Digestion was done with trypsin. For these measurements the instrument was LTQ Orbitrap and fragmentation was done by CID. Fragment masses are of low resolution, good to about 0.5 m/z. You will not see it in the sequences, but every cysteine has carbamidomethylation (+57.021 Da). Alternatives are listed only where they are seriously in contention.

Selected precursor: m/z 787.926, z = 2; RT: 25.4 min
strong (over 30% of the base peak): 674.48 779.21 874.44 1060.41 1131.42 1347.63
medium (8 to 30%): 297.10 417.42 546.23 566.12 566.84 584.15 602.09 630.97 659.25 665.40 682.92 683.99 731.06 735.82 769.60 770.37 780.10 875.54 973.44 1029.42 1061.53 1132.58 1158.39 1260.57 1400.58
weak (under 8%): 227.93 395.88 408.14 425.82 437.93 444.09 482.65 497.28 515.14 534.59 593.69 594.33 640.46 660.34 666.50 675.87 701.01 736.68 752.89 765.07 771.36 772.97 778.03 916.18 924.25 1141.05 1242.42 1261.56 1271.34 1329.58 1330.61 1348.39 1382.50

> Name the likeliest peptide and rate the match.
#1 NLSEASVSKIEIER: 99%

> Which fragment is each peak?
- 779.21: prec-H2O^2
- 674.48: y12^2
- 874.44: y7
- 1060.41: y9
- 1131.42: y10
- 1347.63: y12
- 770.37: y6-NH3
- 731.06: y13^2
- 665.40: y12-H2O^2
- 659.25: y5
- 546.23: y4
- 973.44: y8
- 1158.39: b11
- 1029.42: b10
- 1260.57: y11
- 875.54: y7 iso1
- 1061.53: y9 iso1
- 1132.58: y10 iso1
- 1400.58: b13
- 630.97: y11^2
- 602.09: b6
- 566.12: y10^2
- 584.15: b6-H2O
- 297.10: b3-H2O
- 1261.56: y11 iso1
- 515.14: b5
- 660.34: y5 iso1
- 1329.58: y12-H2O
- 444.09: b4
- 227.93: b2

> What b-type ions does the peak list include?
b2, b4, b5, b6, b10, b11 and b13.

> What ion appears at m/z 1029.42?
The ion b10 accounts for m/z 1029.42: the first 10 residues (NLSEASVSKI), charge 1+.

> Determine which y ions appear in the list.
y4, y5, y7, y8, y9, y10, y11, y12 and y13.

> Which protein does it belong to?
Small ribosomal subunit protein uS3 (rpsC, A0A2T5IP89), residues 45 to 58.